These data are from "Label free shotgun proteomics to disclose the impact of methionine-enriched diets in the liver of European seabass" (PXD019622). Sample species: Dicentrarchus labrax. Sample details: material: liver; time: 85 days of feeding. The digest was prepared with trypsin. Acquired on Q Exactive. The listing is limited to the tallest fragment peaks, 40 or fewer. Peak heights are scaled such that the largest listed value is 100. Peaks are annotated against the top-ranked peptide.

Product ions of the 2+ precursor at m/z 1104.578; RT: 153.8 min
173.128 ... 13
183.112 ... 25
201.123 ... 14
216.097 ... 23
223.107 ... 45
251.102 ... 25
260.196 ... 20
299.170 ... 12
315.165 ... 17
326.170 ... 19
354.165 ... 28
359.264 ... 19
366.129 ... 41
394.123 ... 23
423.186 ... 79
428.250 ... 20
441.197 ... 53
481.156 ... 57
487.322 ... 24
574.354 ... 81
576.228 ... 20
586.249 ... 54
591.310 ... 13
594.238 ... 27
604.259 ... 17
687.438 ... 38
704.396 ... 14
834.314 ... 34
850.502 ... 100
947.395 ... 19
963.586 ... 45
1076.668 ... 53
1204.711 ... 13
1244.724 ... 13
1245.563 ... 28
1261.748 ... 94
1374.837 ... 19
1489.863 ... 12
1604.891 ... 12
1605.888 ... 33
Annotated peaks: 850.502 is y7+ | 1261.748 is y11+ | 574.354 is y5+ | 423.186 is b4-H2O+ | 481.156 is int(SYDD) | 586.249 is b5-H2O+ | 441.197 is b4+ | 1076.668 is y9+ | 963.586 is y8+ | 223.107 is int(SY-CO) | 366.129 is int(SYD) | 687.438 is y6+ | 834.314 is b7+ | 354.165 is b3+ | 1245.563 is b11+ | 251.102 is int(SY) | 183.112 is int(IS-H2O) | 487.322 is y4+ | 394.123 is int(YDD) | 216.097 is int(SQ) | 428.250 is int(LSQV) | 260.196 is y2+ | 947.395 is b8+ | 326.170 is a3+ | 359.264 is y3+ | 1374.837 is y12+ | 604.259 is b5+ | 315.165 is int(SQV) | 201.123 is int(IS) | 173.128 is int(IS-CO) | 1244.724 is y11-NH3+ | 299.170 is int(LGQ) | 1489.863 is y13+ | 1604.891 is y14+
Matches:
* (-17.03)-QEISYDDLGQLIYLSQVLK | near certain
Mods: cyclisation to pyroglutamate on the N-terminus
Molecular formula: C101H158N22O33
Calculated mass: 2207.1362 Da
Explained intensity: 91%
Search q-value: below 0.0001
Protein's organism: Dicentrarchus labrax
Measured neutral mass: 2207.141 Da